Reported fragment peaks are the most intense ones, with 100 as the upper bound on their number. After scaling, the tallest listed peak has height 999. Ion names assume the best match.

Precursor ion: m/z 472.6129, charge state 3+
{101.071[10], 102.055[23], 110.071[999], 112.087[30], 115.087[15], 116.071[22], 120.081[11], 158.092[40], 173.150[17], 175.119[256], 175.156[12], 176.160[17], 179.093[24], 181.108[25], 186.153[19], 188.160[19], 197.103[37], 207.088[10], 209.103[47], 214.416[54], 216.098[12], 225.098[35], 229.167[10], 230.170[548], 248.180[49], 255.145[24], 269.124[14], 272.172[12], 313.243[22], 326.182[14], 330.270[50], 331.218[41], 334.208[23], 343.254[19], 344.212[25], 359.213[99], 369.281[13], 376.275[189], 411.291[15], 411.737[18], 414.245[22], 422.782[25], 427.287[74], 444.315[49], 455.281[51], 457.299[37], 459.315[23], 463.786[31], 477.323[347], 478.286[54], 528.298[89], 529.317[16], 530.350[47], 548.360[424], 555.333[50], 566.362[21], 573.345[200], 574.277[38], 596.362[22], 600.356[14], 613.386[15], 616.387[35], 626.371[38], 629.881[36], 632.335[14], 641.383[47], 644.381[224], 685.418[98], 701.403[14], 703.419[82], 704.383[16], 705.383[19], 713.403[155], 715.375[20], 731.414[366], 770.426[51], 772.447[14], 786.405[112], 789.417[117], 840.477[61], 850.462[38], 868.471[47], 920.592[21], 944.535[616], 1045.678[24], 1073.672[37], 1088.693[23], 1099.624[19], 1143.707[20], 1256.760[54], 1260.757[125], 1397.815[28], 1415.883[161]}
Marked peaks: y1 +K(tmt) (376.275), y2 +T (477.323), y3 +A (548.360), y4 +H (685.418), y5 +S (772.447), y7 +TA (944.535), y8(2+) +L (529.317), b1 +(tmt)-E (359.213), b3 +LT (573.345), b4 +A (644.381), b5 +S (731.414), b6 +H (868.471), y2-18 (459.315), y3-18 (530.350), y4-18(2+) (334.208), b3-18 (555.333), b4-18 (626.371), b5-18 (713.403), b6-18 (850.462), a1 (331.218), a4 (616.387), a5 (703.419), a6 (840.477), internal HA-28 (181.108), internal SH-28 (197.103), internal SH-18 (207.088), internal HA (209.103), internal SH (225.098), E immonium (102.055), H immonium (110.071), whole tag (230.170)
Putative peptide: (tmt)-ELTASHATK(tmt)
ID confidence: confident, 99%
Could also be: nothing close
Mods: a TMT 6/10/11-plex tag on the N-terminus and a TMT 6/10/11-plex tag on K9
Intensity explained: 68%
Bonds covered: 8 of 8
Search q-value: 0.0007
Protein's organism: Homo sapiens

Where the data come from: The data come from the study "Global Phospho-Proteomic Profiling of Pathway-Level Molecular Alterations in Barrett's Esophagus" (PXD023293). The sample was prepared from Homo sapiens. Experimental condition: material: esophageal biopsy; multiplexed: Barrett's esophagus, paired adjacent normal and non-Barrett's control biopsies. The digest was prepared with trypsin. The instrument was Q Exactive HF-X. Peaks come from MaxQuant's processed lists, in which most multiply charged fragments are given as 1+.